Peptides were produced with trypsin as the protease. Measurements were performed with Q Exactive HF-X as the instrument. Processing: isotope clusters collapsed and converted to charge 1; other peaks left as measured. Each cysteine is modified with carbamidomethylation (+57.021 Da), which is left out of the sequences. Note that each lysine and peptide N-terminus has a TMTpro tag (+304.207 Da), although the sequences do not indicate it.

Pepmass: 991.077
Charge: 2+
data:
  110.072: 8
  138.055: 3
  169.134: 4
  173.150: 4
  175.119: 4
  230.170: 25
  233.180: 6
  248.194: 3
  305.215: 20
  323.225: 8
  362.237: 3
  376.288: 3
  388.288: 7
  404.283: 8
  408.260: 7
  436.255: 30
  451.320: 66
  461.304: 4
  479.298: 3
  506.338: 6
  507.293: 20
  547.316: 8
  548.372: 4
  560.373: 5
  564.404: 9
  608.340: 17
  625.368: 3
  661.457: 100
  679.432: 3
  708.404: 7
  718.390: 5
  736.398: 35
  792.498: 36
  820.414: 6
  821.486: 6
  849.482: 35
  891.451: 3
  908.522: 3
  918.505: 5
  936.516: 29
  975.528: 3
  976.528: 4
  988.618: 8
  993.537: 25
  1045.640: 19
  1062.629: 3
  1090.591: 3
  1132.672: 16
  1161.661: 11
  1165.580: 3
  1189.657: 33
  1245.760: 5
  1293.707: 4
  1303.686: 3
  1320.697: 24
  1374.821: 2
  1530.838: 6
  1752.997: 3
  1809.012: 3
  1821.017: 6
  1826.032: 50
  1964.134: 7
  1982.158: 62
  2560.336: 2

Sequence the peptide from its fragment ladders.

A precursor at m/z 991.077 with charge 2+ means a neutral mass of 1980.139 Da.

y series, C-terminal end first, starting from the mass of water plus a proton (19.018):
y1 451.320: +432.302 = K(+304.21)
y2 564.404: +113.084 = L/I
y3 661.457: +97.053 = P
y4 792.498: +131.041 = M
y6 988.618: +196.120 = a gap (could be P + V, in either order)
y7 1045.640: +57.022 = G
y8 1132.672: +87.032 = S
y9 1245.760: +113.088 = L/I
Gap between the last y ion and the whole peptide (MH+): 735.39 = an open gap

Reading from the N-terminal end, the b series starts at a proton (1.007):
b1 436.255: +435.248 = M with the terminal +304.21
b2 507.293: +71.038 = A
b3 608.340: +101.047 = T
b4 736.398: +128.058 = Q
b5 849.482: +113.084 = L/I
b6 936.516: +87.034 = S
b7 993.537: +57.021 = G
b8 1090.591: +97.054 = P
b9 1189.657: +99.066 = V
b10 1320.697: +131.040 = M
b12 1530.838: +210.141 = a gap (could be L/I + P, in either order)
(MH+ - H2O) less the final b ion: 432.30 = K(+304.21)

MATQLSGPVMPIK matches; calculated mass 1980.140 Da. The steps do not tell L from I, so the letters chosen there are not shown by the ladders.

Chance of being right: 0.99
Marked peaks:
305.215 → whole tag
408.260 → a1
436.255 → b1
451.320 → y1
479.298 → a2
507.293 → b2
564.404 → y2
608.340 → b3
661.457 → y3
708.404 → a4
718.390 → b4-H2O
736.398 → b4
792.498 → y4
821.486 → a5
849.482 → b5
908.522 → a6
918.505 → b6-H2O
936.516 → b6
975.528 → b7-H2O
988.618 → y6
993.537 → b7
1045.640 → y7
1090.591 → b8
1132.672 → y8
1161.661 → a9
1189.657 → b9
1245.760 → y9
1320.697 → b10
1530.838 → b12